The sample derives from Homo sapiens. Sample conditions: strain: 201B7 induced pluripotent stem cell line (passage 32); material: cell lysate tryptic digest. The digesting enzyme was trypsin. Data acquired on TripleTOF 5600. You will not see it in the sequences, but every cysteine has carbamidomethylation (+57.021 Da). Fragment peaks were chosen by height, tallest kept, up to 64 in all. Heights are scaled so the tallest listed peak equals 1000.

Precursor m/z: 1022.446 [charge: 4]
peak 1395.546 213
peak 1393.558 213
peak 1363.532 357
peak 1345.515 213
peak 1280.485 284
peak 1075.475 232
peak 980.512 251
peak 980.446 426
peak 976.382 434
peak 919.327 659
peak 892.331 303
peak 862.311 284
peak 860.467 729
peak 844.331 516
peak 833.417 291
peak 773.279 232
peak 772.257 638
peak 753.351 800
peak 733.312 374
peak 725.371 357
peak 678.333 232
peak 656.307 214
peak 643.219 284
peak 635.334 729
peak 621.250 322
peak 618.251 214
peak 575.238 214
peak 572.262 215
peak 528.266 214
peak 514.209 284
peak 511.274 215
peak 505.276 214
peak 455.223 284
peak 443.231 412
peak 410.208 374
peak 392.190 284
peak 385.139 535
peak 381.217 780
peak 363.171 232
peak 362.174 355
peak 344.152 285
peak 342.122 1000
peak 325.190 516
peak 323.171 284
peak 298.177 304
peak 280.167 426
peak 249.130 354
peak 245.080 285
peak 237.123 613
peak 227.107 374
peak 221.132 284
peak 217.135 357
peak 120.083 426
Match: NLPFPTYFPDGDEEELPEDLYDENVCQPGAPSITFA
Estimated probability: 60%
Labelled peaks:
* 237.12 = y2+
* 635.33 = y6+
* 860.47 = y9+
* 325.19 = b3+
* 833.42 = b7+
* 455.22 = b4-NH3+
* 120.08 = Imm-F